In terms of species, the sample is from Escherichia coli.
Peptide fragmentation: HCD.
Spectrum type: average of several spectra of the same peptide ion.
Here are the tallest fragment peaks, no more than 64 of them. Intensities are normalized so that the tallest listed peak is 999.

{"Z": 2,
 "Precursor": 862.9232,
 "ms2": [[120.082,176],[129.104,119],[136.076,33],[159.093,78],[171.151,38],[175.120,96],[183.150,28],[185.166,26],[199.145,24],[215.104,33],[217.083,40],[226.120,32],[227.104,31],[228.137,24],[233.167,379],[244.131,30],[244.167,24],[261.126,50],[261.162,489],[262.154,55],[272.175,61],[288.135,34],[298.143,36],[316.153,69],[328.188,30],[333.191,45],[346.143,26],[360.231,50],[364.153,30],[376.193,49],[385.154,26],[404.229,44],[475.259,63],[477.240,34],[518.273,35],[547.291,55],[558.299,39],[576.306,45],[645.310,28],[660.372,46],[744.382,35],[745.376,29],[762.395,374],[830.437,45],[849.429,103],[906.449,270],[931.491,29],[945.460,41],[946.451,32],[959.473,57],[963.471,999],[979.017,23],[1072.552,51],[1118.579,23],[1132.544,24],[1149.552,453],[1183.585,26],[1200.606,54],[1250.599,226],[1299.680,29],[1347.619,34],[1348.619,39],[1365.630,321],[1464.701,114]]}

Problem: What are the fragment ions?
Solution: y1 +R at 175.120; y2 +S at 262.154; y3 +A at 333.191; y4 +A at 404.229; y5 +N at 518.273; y8 +SPF at 849.429; y9 +G at 906.449; y11 +WG at 1149.552; y12 +T at 1250.599; y13 +D at 1365.630; y14 +V at 1464.701; b2 +FL at 261.162; b3 +V at 360.231; b4 +D at 475.259; b5 +T at 576.306; b6 +W at 762.395; b9 +GGS at 963.471; y7-NH3 at 745.376; y10-NH3 at 946.451; y13-H2O at 1347.619; b5-H2O at 558.299; b6-H2O at 744.382; b9-H2O at 945.460; a2 at 233.167; internal VD at 215.104; internal DT at 217.083; internal TW at 288.135; internal VDT-H2O at 298.143; internal VDT at 316.153; internal LVD at 328.188; imm F at 120.082; imm W at 159.093; y13-H2O M+1 at 1348.619

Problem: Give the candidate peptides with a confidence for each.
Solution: FLVDTWGGSPFNAASR, probability 99%

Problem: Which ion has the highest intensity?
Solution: m/z: 963.471 | Ion: b9 | Description: the first 9 residues (FLVDTWGGS), charge 1+

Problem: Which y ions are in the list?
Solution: y1, y2, y3, y4, y5, y8, y9, y11, y12, y13 and y14.